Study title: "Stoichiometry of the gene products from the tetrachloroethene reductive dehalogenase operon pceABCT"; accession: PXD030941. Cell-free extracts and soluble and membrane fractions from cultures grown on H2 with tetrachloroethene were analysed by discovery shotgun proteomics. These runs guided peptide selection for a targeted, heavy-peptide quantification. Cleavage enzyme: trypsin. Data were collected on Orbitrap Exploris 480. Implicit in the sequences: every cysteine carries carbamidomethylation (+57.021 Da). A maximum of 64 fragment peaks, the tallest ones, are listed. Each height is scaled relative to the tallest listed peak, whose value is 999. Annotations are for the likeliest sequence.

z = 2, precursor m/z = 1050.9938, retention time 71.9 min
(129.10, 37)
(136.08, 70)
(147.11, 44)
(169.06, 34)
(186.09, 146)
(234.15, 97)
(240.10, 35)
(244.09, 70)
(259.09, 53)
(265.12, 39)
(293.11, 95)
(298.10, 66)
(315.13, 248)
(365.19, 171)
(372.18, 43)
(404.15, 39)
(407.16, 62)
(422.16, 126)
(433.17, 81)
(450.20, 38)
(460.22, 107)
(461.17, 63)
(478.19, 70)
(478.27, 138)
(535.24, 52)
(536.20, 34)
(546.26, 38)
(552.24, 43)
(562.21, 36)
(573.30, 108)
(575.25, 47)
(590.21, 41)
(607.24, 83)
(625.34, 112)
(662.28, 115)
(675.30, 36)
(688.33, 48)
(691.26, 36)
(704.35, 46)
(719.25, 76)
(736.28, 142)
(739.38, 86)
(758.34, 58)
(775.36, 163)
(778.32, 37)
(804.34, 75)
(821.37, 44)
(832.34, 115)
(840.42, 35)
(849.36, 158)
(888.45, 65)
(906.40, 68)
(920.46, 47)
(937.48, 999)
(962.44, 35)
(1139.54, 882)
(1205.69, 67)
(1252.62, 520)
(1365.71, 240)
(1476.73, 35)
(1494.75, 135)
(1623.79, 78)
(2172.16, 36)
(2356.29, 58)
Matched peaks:
147.11  y1 +K
234.15  y2 +S
365.19  y3 +M
478.27  y4 +I
625.34  y5 +F
739.38  y6 +N
840.42  y7 +T
937.48  y8 +P
1139.54  y10 +SD
1252.62  y11 +I
1365.71  y12 +L
1494.75  y13 +E
1623.79  y14 +E
186.09  b2 +AN
315.13  b3 +E
478.19  b4 +Y
607.24  b5 +E
736.28  b6 +E
849.36  b7 +L
962.44  b8 +I
129.10  y1-H2O
1476.73  y13-H2O
169.06  b2-NH3
298.10  b3-NH3
461.17  b4-NH3
590.21  b5-NH3
719.25  b6-NH3
832.34  b7-NH3
450.20  a4
821.37  a7
244.09  internal NE
259.09  internal EE
265.12  internal EY-CO
293.11  internal EY
372.18  internal EEL
404.15  internal EYE-H2O
407.16  internal NEY
422.16  internal EYE
460.22  internal PTNF
535.24  internal YEEL
536.20  internal NEYE
573.30  internal PTNFI
704.35  internal PTNFIM
136.08  immonium Y
Peptide call: ANEYEELISDPTNFIMSK (confident)
Elemental formula: C92H141N21O33S
Calculated monoisotopic mass: 2099.9721 Da
Explained intensity: 83%
Precursor neutral mass: 2099.973 Da